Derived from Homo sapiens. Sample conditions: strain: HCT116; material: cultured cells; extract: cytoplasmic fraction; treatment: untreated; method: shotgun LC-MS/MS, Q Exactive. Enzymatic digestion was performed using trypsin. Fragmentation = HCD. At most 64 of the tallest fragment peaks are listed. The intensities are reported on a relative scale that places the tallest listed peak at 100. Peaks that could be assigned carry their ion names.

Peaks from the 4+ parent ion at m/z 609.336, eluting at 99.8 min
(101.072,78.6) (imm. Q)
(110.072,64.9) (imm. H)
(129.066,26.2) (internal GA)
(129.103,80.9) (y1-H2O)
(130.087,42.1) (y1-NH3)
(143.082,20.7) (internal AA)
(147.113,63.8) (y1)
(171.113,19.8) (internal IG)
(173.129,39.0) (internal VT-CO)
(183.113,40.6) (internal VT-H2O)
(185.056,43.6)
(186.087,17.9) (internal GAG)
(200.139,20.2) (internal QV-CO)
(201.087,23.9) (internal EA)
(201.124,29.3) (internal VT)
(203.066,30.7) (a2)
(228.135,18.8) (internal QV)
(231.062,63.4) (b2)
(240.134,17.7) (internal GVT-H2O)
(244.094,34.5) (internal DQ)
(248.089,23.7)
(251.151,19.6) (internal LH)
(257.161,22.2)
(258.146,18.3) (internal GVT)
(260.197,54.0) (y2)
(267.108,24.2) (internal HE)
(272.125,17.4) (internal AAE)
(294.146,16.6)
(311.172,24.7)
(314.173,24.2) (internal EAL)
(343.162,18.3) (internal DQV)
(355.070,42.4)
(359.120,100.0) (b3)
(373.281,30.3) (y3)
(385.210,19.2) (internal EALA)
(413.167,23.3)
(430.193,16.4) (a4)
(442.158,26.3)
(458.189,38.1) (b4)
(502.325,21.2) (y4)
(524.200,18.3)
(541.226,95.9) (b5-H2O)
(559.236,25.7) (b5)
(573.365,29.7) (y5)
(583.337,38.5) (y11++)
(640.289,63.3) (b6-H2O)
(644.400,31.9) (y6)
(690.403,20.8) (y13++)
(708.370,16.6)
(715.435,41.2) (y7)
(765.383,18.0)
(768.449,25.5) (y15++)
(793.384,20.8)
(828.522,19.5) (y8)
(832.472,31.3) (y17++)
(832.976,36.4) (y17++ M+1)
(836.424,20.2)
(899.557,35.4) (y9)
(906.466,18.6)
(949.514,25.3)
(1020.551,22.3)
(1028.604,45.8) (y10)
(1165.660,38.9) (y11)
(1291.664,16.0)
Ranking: {"DDQVTVIGAGVTLHEALAAAELLK": "firm"}
Formula: C107H180N28O36
Matched intensity: 81%
Protein match: Transketolase (TKT, P29401)
Species: Homo sapiens
Residues whose order the peaks leave open: V6-I7, G8-A9, G10-V11, T12-L13